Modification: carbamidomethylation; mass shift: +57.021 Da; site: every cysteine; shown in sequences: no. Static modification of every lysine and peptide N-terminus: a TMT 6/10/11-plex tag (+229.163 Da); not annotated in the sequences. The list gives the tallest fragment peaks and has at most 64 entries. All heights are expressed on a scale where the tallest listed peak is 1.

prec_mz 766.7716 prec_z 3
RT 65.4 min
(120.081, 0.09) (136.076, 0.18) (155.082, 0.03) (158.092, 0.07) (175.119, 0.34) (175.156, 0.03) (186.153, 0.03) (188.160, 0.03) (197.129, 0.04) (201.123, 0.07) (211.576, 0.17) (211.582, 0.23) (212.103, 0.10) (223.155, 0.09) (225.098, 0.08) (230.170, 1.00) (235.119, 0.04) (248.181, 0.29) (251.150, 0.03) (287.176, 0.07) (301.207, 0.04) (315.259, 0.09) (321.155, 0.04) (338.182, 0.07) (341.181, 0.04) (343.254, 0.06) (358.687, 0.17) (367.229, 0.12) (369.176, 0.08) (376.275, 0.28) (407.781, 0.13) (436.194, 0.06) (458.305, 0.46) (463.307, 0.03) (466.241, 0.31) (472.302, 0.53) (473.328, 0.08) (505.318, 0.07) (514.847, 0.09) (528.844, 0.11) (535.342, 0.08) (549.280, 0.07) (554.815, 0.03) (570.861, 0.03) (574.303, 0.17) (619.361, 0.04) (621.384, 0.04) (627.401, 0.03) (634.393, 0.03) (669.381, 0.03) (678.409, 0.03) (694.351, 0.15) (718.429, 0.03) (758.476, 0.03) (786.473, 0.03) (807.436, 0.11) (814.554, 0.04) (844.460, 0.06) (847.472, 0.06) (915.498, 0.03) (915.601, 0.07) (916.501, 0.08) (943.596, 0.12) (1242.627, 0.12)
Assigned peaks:
ion	m/z
whole tag	230.170
b4 2+	472.302
y1	175.119
y3	466.241
Y immonium	136.076
y5	694.351
b3 2+	407.781
y10	1242.627
b4	943.596
b5 2+	528.844
y6	807.436
a1	315.259
y1-NH3	158.092
y2	338.182
a4	915.601
int PNSHI	549.280
b1	343.254
int PNSH	436.194
b3	814.554
y2-NH3	321.155
b7 2+	634.393
Likeliest peptide: LKNEIPNSHILDQYR
Probability: 0.99
Modified residues: only the fixed ones; Monoisotopic mass: 2297.2898 Da; Mass error: +1.4 ppm; Matched intensity: 50%; Cleavages seen: 10 of 14; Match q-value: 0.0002; Taxon: Mus musculus; Observed mass: 2297.293 Da

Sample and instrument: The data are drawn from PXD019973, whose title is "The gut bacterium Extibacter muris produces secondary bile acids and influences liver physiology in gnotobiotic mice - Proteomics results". The sample was obtained from Mus musculus. Sample details: material: liver. The digesting enzyme was trypsin. Mass spectrometer: Q Exactive HF.